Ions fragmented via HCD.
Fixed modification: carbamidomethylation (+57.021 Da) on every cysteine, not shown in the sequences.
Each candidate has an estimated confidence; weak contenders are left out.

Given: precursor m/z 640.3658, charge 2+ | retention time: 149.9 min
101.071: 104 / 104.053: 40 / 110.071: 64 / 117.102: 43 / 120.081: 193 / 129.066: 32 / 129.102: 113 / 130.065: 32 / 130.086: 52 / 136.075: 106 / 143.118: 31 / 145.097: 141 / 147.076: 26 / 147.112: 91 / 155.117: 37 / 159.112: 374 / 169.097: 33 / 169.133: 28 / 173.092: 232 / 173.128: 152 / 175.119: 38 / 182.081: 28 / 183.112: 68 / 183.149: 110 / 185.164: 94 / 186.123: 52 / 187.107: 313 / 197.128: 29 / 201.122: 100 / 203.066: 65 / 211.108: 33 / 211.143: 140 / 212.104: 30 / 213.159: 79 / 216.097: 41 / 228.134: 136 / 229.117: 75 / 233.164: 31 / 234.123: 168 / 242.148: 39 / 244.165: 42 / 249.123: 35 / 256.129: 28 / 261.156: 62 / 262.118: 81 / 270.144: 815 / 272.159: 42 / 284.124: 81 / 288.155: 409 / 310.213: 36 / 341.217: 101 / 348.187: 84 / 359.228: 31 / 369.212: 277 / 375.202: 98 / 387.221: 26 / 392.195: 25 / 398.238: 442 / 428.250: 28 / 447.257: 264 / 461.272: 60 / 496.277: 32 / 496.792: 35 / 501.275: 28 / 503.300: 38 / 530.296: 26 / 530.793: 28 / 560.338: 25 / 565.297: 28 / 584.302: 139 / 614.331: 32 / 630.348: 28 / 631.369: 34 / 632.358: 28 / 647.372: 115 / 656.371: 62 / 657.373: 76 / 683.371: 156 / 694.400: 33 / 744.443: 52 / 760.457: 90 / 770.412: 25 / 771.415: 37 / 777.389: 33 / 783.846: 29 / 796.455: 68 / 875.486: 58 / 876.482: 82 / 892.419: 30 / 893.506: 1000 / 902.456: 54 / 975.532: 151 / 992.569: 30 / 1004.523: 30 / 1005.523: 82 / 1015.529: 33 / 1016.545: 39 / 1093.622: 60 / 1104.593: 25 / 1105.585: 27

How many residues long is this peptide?
13 amino acid residues.

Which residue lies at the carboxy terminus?
K = lysine.

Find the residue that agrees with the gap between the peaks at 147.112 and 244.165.
Gap of 97.053 observed, consistent with residue mass 97.053 for proline (P).

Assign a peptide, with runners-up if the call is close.
SVTVPLVGEPGPK
Confidence: near certain

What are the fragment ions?
147.112 y1, 244.165 y2, 398.238 y4, 584.302 y6, 683.371 y7, 796.455 y8, 893.506 y9, 447.257 y9(2+), 992.569 y10, 496.792 y10(2+), 1093.622 y11, 187.107 b2, 288.155 b3, 387.221 b4, 129.102 y1-18, 130.086 y1-17, 876.482 y9-17, 169.097 b2-18, 270.144 b3-18, 369.212 b4-18, 159.112 a2, 359.228 a4, 169.133 VP-28 internal, 173.128 VT-28 internal, 183.112 VT-18 internal, 183.149 PL-28 internal, 185.164 LV-28 internal, 197.128 VP internal, 201.122 VT internal, 211.143 PL internal, 213.159 LV internal, 284.124 GEP internal, 310.213 VPL internal, 496.277 PLVGE internal

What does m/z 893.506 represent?
At m/z 893.506 the ion is y9, which denotes the last 9 residues (PLVGEPGPK), charge 1+.

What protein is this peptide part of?
Vacuolar protein sorting-associated protein 72 homolog (VPS72, Q15906), residues 216 to 228.

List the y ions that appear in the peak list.
y1, y2, y4, y6, y7, y8, y9, y10 and y11.